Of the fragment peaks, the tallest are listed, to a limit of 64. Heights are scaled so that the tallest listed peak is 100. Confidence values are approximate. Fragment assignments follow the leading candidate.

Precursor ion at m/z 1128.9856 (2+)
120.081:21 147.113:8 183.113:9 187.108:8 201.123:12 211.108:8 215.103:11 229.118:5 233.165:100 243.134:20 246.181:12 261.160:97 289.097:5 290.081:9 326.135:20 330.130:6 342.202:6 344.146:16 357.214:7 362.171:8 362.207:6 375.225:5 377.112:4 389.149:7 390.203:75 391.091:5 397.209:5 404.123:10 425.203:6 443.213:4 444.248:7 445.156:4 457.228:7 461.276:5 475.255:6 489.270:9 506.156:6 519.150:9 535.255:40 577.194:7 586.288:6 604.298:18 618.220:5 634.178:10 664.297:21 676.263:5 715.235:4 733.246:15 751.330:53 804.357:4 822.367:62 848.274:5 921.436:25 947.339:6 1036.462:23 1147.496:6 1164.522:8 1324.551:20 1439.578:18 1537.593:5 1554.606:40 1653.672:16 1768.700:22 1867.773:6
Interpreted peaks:
233.165 → a2
261.160 → b2
390.203 → b3
822.367 → y7
751.330 → y6
1554.606 → y13
535.255 → y4
921.436 → y8
1036.462 → y9
1768.700 → y15
664.297 → y5
120.081 → Imm-F
326.135 → int(EVD-H2O)
1324.551 → y11
243.134 → int(LE)
604.298 → b5
1439.578 → y12
344.146 → int(EVD)
1653.672 → y14
201.123 → int(EV-CO)
246.181 → y2
215.103 → int(VD)
404.123 → int(DC[+57.0215]Q)
519.150 → int(DDC[+57.0215]Q)
489.270 → b4
290.081 → int(EC[+57.0215])
147.113 → y1
211.108 → int(EV-H2O)
1164.522 → y10
187.108 → int(VD-CO)
389.149 → int(C[+57.0215]EV)
457.228 → int(LEVD)
357.214 → y3-H2O
586.288 → b5-H2O
342.202 → int(LEV)
330.130 → int(DVD)
362.207 → a3
506.156 → int(SEC[+57.0215]E)
1147.496 → y10-NH3
1867.773 → y16
375.225 → y3
229.118 → int(EV)
391.091 → int(DDC[+57.0215])
461.276 → a4
289.097 → int(C[+57.0215]Q)
377.112 → int(SEC[+57.0215])
804.357 → y7-H2O
443.213 → int(EVDV)
445.156 → int(DVDD)
Hits:
  FLEVDVDDC[+57.0215]QDVASEC[+57.0215]EVK (confidence 99%)
Modifications: carbamidomethylation on C9 and carbamidomethylation on C16
Formula: C93H145N23O38S2
Theoretical neutral mass: 2255.9562 Da
Share of listed intensity explained: 90%
Bonds covered: 17 of 18
Species: Homo sapiens
Neutral mass: 2255.957 Da
Order not fixed by the main ion series: F1-L2

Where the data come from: The biological source of the sample is Homo sapiens. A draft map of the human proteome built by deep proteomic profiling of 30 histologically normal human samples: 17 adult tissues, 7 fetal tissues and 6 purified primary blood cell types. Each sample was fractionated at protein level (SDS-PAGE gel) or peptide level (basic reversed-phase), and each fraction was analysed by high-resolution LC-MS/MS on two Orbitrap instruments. Sample details: clinical group: histologically normal; time: adult; material: monocytes; extract: basic reversed-phase peptide fractionation; method: basic reversed-phase fractionation, LTQ Orbitrap Elite; fraction: 22. MS2 fragmentation method: HCD.